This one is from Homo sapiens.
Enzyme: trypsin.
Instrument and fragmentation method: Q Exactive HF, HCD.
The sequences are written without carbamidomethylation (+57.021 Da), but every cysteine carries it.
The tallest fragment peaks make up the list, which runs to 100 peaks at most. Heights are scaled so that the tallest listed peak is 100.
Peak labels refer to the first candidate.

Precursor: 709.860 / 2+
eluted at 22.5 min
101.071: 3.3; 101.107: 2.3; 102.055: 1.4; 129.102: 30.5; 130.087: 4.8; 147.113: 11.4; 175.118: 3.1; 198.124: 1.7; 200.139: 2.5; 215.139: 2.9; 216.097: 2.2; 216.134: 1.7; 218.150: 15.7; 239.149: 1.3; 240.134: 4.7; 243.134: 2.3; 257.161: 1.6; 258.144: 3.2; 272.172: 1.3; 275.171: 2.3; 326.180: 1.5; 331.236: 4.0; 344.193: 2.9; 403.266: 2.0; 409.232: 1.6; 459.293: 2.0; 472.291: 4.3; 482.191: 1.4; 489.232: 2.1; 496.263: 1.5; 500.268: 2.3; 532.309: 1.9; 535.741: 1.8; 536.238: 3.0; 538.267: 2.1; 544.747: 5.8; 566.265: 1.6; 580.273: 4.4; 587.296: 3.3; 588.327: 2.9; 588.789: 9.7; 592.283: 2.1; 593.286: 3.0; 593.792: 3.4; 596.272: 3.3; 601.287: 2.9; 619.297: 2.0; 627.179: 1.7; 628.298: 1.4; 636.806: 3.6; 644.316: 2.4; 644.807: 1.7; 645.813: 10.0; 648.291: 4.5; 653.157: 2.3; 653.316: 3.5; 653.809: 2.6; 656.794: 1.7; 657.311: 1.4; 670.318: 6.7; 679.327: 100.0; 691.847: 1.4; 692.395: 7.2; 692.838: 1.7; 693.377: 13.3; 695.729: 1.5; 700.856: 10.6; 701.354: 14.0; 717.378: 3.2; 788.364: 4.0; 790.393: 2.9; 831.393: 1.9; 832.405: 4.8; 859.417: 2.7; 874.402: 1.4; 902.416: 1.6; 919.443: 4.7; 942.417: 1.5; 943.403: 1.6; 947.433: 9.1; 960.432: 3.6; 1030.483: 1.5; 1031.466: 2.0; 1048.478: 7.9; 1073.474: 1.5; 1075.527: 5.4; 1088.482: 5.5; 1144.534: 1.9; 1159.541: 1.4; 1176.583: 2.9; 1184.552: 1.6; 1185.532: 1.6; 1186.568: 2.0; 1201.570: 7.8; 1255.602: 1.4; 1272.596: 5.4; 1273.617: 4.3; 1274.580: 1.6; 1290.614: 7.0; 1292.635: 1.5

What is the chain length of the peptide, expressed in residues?
Residues: 12.

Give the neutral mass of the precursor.
From (m/z − 1.00728) × 2 we get 1417.705 Da.

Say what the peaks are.
y1 at 147.113 | y2 at 218.150 | y3 at 331.236 | y4 at 459.293 | y6 at 717.378 | y7 at 832.405 | y8 at 947.433 | y9 at 1075.527 | y9²⁺ at 538.267 | y11 at 1290.614 | y11²⁺ at 645.813 | b2 at 216.134 | b3 at 344.193 | b4 at 472.291 | b7 at 831.393 | b8 at 960.432 | b9 at 1088.482 | b9²⁺ at 544.747 | b10 at 1201.570 | b10²⁺ at 601.287 | b11 at 1272.596 | b11²⁺ at 636.806 | y1-H2O at 129.102 | y1-NH3 at 130.087 | y2-H2O at 200.139 | y10-NH3 at 1186.568 | y10-H2O²⁺ at 593.286 | b2-H2O at 198.124 | b3-H2O at 326.180 | b8-H2O at 942.417 | b8-NH3 at 943.403 | b9-H2O²⁺ at 535.741 | b9-NH3²⁺ at 536.238 | b10-NH3 at 1184.552 | b10-H2O²⁺ at 592.283 | b11-NH3²⁺ at 628.298 | a1 at 101.107 | precursor-H2O²⁺ at 700.856 | precursor-NH3²⁺ at 701.354 | imm Q at 101.071 | imm E at 102.055 | y10-H2O²⁺ isotope at 593.792

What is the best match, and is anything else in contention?
KSQKDDEEQIAK, probability 0.99

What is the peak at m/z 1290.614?
It is y11 at m/z 1290.614: the last 11 residues (SQKDDEEQIAK), charge 1+.